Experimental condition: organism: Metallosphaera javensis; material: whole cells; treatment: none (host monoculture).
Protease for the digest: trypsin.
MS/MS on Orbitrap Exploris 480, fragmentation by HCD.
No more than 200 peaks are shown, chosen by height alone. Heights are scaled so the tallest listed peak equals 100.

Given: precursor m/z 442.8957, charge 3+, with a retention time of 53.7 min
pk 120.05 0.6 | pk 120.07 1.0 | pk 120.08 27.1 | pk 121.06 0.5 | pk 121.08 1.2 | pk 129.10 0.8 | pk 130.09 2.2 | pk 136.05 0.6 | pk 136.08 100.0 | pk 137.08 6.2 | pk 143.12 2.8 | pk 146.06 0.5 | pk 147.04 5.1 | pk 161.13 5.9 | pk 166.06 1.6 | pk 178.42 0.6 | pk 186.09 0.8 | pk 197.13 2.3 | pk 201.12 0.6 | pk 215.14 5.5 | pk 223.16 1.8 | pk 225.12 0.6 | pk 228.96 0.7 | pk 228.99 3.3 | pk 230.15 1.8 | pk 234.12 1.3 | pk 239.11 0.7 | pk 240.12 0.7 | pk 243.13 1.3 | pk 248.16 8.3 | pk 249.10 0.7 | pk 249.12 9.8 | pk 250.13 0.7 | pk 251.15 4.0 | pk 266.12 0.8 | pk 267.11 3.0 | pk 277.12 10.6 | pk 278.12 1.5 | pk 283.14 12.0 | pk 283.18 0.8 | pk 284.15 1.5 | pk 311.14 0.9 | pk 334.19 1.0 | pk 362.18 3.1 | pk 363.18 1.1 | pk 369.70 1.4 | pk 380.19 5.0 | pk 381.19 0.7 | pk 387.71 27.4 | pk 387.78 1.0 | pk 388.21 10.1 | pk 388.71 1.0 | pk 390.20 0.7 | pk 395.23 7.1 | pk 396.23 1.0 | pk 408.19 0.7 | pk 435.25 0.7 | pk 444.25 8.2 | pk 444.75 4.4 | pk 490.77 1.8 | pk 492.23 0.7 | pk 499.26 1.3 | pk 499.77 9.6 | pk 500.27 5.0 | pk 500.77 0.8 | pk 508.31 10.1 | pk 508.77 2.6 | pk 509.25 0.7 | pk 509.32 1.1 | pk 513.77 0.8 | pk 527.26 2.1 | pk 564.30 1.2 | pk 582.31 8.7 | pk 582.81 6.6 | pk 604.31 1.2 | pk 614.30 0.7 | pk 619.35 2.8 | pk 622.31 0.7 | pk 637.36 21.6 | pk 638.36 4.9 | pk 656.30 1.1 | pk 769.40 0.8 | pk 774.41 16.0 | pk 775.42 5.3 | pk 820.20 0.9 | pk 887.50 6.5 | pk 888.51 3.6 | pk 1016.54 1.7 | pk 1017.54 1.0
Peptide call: no peptide assigned